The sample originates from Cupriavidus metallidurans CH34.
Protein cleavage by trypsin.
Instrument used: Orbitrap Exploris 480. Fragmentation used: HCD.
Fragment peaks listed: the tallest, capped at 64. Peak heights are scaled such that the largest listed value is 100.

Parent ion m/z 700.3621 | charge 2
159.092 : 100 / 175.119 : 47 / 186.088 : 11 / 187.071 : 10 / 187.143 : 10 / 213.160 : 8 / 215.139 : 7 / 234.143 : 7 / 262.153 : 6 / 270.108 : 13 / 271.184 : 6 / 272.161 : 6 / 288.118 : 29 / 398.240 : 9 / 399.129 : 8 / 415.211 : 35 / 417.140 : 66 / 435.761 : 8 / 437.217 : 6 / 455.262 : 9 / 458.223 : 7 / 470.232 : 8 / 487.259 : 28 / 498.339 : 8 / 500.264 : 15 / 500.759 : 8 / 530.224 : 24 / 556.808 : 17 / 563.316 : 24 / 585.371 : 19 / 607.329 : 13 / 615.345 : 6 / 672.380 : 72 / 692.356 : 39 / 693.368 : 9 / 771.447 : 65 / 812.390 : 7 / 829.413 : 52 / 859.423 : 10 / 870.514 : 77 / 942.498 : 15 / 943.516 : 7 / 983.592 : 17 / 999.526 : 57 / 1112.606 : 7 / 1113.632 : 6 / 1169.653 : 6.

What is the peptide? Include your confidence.
ADTLGLHESTISR (very strong)

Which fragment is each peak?
y9+ 999.53
y7+ 829.41
y1+ 175.12
y6+ 692.36
y7++ 415.21
b3+ 288.12
y5+ 563.32
y10++ 556.81
y8+ 942.50
y9++ 500.26
y11++ 607.33
b3-H2O+ 270.11
b2+ 187.07
b5+ 458.22
y7-NH3+ 812.39
y10+ 1112.61
y2+ 262.15
int. GLHE 437.22
int. TLG 272.16

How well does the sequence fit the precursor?
A theoretical m/z of 700.3624 puts the error at -0.5 ppm.